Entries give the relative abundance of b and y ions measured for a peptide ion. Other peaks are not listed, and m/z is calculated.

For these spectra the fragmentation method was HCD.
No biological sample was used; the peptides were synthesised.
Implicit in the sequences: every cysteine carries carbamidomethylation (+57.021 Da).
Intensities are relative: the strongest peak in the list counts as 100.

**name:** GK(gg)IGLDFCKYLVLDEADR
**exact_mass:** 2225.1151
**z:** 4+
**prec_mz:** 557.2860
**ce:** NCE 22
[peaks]
(175.119;2) y1
(290.146;4) y2
(300.167;3) b2
(303.130;8) y5++
(349.695;2) b6++
(359.672;19) y6++
(361.183;16) y3
(409.206;2) y7++
(413.251;3) b3
(470.272;1) b4
(470.580;2) b11+++
(490.226;21) y4
(503.603;2) b12+++
(567.292;2) b9++
(579.640;1) b14+++
(583.356;4) b5
(605.253;69) y5
(648.824;18) b10++
(698.383;7) b6
(705.366;63) b11++
(718.337;31) y6
(754.900;100) b12++
(764.877;3) y12++
(811.442;14) b13++
(817.405;3) y7
(822.390;3) y13++
(845.452;2) b7
(868.956;7) b14++
(933.477;1) b15++
//

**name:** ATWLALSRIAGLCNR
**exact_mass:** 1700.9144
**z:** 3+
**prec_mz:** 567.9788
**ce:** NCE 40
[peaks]
(173.092;9) b2
(175.119;22) y1
(225.100;1) y3++
(289.162;3) y2
(359.171;5) b3
(449.193;5) y3
(472.255;2) b4
(480.264;4) y8++
(523.780;12) y9++
(562.277;2) y4
(580.322;28) y10++
(615.840;100) y11++
(619.298;13) y5
(627.372;1) b12++
(672.382;79) y12++
(690.335;16) y6
(765.422;30) y13++
(803.419;10) y7
(815.946;2) y14++
//

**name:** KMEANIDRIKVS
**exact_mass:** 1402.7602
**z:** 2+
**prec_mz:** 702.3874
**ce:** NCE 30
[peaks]
(205.118;5) y2
(260.143;10) b2
(333.213;7) y3
(389.185;8) b3
(460.222;5) b4
(479.742;3) b8++
(536.284;5) b9++
(572.820;7) y10++
(600.332;100) b10++
(602.398;17) y5
(638.340;12) y11++
(649.866;73) b11++
(687.349;3) b6
(717.425;14) y6
(802.376;8) b7
(830.509;8) y7
(944.552;19) y8
(958.477;3) b8
(1015.589;32) y9
(1071.562;14) b9
(1144.632;41) y10
(1199.656;5) b10
(1275.673;24) y11
//

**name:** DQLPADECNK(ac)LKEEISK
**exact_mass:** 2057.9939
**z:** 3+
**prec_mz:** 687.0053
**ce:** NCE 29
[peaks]
(147.113;2) y1
(234.145;8) y2
(244.093;78) b2
(347.229;3) y3
(357.177;9) b3
(476.271;2) y4
(605.314;4) y5
(645.840;2) y10++
(710.361;4) y11++
(733.409;3) y6
(767.875;7) y12++
(803.393;7) y13++
(846.493;2) y7
(851.919;100) y14++
(908.461;14) y15++
(1016.599;1) y8
(1130.642;2) y9
(1290.672;2) y10
//

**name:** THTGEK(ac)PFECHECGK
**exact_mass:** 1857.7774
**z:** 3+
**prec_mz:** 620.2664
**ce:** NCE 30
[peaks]
(147.113;13) y1
(204.134;13) y2
(239.114;100) b2
(340.162;15) b3
(348.669;4) b6++
(364.165;17) y3
(395.652;6) y6++
(493.208;11) y4
(526.226;4) b5
(582.234;41) y9++
(630.266;20) y5
(667.287;33) y10++
(696.331;32) b6
(760.319;39) y12++
(790.297;30) y6
(810.843;76) y13++
(919.340;29) y7
(940.452;4) b8
(1066.408;12) y8
(1069.495;5) b9
(1163.461;90) y9
//

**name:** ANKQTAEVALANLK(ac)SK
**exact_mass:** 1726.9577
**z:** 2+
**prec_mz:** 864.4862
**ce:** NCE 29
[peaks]
(147.113;6) y1
(186.087;5) b2
(234.145;22) y2
(314.182;28) b3
(404.250;42) y3
(442.241;55) b4
(517.334;20) y4
(543.289;22) b5
(614.326;20) b6
(631.377;36) y5
(702.414;53) y6
(743.368;15) b7
(771.946;63) y14++
(815.499;47) y7
(842.437;24) b8
(886.536;84) y8
(913.474;5) b9
(985.604;55) y9
(1097.595;7) b11
(1114.647;52) y10
(1185.684;60) y11
(1286.731;100) y12
(1414.790;41) y13
//

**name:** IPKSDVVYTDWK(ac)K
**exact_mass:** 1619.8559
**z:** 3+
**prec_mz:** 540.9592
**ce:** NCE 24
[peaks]
(147.113;5) y1
(211.144;2) b2
(309.666;1) y4++
(317.218;8) y2
(320.687;10) b6++
(360.190;17) y5++
(370.221;15) b7++
(441.721;46) y6++
(451.753;8) b8++
(491.256;4) y7++
(502.277;5) b9++
(503.298;22) y3
(540.790;12) y8++
(541.298;12) b5
(559.790;5) b10++
(618.325;45) y4
(640.366;71) b6
(705.867;5) y11++
(719.372;85) y5
(739.435;71) b7
(754.393;45) y12++
(882.436;100) y6
(902.498;14) b8
(981.504;5) y7
//

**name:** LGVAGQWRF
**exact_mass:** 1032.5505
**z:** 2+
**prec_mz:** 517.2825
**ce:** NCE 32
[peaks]
(166.086;6) y1
(171.113;20) b2
(270.181;18) b3
(322.187;3) y2
(341.218;2) b4
(432.230;2) y7++
(508.267;13) y3
(636.325;8) y4
(693.347;68) y5
(764.384;100) y6
(863.452;17) y7
(920.474;51) y8
//

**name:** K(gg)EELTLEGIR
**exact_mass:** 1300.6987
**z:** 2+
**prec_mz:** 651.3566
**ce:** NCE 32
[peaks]
(175.119;9) y1
(288.203;1) y2
(294.179;1) y5++
(345.224;19) y3
(372.188;15) b2
(474.267;14) y4
(501.230;13) b3
(587.351;19) y5
(614.314;9) b4
(688.399;46) y6
(801.483;41) y7
(930.525;100) y8
(957.489;3) b7
(1014.510;2) b8
(1059.568;41) y9
(1127.594;2) b9
//

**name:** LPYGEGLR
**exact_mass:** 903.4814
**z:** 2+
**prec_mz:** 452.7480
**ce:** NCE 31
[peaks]
(175.119;5) y1
(211.144;8) b2
(345.224;12) y3
(347.680;1) y6++
(396.206;74) y7++
(474.267;5) y4
(531.289;70) y5
(694.352;100) y6
(791.405;38) y7
//